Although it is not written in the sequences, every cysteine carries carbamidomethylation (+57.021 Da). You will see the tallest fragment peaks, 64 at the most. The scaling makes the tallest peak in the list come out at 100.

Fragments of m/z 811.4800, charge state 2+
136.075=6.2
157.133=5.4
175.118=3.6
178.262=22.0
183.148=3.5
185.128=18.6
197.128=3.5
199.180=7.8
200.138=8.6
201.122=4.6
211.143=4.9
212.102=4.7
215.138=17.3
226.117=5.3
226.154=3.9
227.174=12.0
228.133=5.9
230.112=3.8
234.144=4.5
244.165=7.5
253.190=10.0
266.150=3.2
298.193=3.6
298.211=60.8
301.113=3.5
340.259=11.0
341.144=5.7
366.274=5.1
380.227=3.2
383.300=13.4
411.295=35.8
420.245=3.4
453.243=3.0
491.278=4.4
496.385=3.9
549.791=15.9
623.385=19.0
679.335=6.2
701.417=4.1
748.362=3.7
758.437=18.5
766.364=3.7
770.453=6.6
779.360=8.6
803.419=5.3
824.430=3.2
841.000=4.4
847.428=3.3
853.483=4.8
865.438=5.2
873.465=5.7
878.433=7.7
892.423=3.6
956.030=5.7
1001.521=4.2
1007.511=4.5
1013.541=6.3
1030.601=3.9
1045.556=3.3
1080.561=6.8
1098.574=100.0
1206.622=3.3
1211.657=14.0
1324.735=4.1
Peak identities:
234.144 → y2 +SK
420.245 → y4 +SV
491.278 → y5 +A
701.417 → y7 +PL
758.437 → y8 +G
873.465 → y9 +D
1001.521 → y10 +Q
1098.574 → y11 +P
549.791 → y11²⁺
1211.657 → y12 +L
1324.735 → y13 +L
185.128 → b2 +IA
298.211 → b3 +L
411.295 → b4 +L
1080.561 → y11-H2O
157.133 → a2
383.300 → a4
183.148 → int LP-CO
199.180 → int LL-CO
211.143 → int LP
226.117 → int PQ
227.174 → int LL
301.113 → int QDG
340.259 → int LLL
341.144 → int PQD
Best match: IALLLPQDGPLASVSK - 99%
PTMs: none
Molecular formula: C74H128N18O22
Error: +0.2 ppm
Share of listed intensity explained: 61%
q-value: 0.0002
Measured neutral mass: 1620.945 Da
Order taken from the database: I1-A2, P10-L11, S13-V14, S15-K16

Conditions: Proteins were cut into peptides with trypsin. Precursors were fragmented using HCD; instrument: Orbitrap Fusion Lumos.